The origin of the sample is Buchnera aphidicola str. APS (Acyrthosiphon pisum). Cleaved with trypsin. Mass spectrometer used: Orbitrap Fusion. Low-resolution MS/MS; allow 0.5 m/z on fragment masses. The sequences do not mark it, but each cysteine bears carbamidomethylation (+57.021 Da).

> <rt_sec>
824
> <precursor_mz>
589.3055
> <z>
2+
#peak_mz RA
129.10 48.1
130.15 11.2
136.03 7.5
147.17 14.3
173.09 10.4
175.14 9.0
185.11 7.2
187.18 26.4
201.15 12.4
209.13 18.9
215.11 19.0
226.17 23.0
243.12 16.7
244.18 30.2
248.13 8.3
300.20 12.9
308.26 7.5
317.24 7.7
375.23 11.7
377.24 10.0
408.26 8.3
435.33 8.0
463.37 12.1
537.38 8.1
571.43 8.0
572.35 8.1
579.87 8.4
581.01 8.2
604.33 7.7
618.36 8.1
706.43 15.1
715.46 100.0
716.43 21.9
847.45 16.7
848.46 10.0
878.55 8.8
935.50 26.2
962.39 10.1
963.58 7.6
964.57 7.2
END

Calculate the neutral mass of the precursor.
The value is 1176.596 Da, the product of (m/z − 1.00728) and 2.

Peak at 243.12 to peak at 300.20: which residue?
Subtraction gives 57.08, which matches the residue mass of glycine (G) (57.02).

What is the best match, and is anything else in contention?
NKGYPPICTK [near certain, 99%]

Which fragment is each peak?
129.10 -> y1-H2O | 136.03 -> imm Y | 147.17 -> y1 | 215.11 -> a2 | 226.17 -> b2-NH3 | 243.12 -> b2 | 248.13 -> y2 | 300.20 -> b3 | 408.26 -> y3 | 435.33 -> a4 | 463.37 -> b4 | 618.36 -> y5 | 715.46 -> y6 | 716.43 -> y6+i | 878.55 -> y7 | 935.50 -> y8

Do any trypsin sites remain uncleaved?
The count is 1, after K2.

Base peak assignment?
m/z: 715.46 | Ion: y6 | Description: the last 6 residues (PPICTK), charge 1+

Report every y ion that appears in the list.
y1, y2, y3, y5, y6, y7 and y8.